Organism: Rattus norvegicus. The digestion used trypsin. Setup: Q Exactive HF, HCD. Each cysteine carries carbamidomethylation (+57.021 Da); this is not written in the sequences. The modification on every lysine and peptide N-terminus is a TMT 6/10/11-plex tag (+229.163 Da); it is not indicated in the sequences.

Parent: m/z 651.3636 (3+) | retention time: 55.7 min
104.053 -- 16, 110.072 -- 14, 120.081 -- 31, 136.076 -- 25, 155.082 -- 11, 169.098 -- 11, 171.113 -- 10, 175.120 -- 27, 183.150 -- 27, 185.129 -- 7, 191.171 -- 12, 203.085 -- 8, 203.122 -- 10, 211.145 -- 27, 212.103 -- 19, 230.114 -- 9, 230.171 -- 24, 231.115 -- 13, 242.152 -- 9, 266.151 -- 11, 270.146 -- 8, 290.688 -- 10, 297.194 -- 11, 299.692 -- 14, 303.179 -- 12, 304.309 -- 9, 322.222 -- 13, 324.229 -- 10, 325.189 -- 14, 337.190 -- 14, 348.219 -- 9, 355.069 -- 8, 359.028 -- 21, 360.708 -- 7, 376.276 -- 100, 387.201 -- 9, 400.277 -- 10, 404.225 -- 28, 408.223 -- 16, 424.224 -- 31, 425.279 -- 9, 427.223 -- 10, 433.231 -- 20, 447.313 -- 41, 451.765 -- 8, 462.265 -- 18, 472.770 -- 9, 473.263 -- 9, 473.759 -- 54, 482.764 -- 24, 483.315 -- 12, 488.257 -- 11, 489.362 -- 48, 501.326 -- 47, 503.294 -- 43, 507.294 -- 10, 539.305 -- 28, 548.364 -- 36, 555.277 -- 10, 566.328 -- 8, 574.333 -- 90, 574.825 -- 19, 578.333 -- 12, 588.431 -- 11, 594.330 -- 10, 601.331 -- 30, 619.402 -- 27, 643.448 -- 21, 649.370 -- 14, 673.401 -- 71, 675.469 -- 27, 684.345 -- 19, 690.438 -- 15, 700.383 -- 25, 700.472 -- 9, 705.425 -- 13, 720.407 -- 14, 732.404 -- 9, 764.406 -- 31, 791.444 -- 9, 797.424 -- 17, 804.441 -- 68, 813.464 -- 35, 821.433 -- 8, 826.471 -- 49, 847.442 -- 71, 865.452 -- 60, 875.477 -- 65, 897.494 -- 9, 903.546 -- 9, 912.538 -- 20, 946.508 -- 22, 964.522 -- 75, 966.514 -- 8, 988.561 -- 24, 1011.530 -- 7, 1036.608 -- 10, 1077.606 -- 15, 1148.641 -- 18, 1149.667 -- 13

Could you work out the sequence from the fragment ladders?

Precursor neutral mass is 1951.069 Da (m/z 651.3636, charge state 3+).

Starting from water plus a proton (19.018), the y series reads from the C-terminus:
y1 175.120: +156.102 = R
y2 303.179: +128.059 = Q
y3 404.225: +101.046 = T
y4 503.294: +99.069 = V
y5 574.333: +71.039 = A
y6 673.401: +99.068 = V
y7 804.441: +131.040 = M
y8 875.477: +71.036 = A
y9 988.561: +113.084 = L/I
Beyond the last y ion, up to the whole peptide (MH+): 963.52 = an unresolved gap

Reading from the N-terminal end, the b series starts at a proton (1.007):
b2 488.257: +487.250 = a gap consistent with E + E, after taking off the terminal +229.16
b4 764.406: +276.149 = a gap, perhaps L/I + Y
b5 865.452: +101.046 = T
b6 964.522: +99.070 = V
b7 1077.606: +113.084 = L/I
b8 1148.641: +71.035 = A

These singly charged ions give only part of the sequence: [gap 487.250][gap 276.149]TVLAMVAVTQR. L = Leu or Ile.

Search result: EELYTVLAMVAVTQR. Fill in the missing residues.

487.250 Da is [+229.1629]-EE, whose residues add up to 487.248.
276.149 Da is LY, whose residues add up to 276.147.
The whole peptide comes to 1951.065 Da, against 1951.069 measured.

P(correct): 0.99
Fragment matches: 104.05 (imm. M); 136.08 (imm. Y); 175.12 (y1); 230.17 (whole tag); 303.18 (y2); 387.20 (y3-NH3); 404.23 (y3); 488.26 (b2); 503.29 (y4); 574.33 (y5); 673.40 (y6); 764.41 (b4); 804.44 (y7); 847.44 (b5-H2O); 865.45 (b5); 875.48 (y8); 946.51 (b6-H2O); 964.52 (b6); 988.56 (y9); 1077.61 (b7); 1148.64 (b8)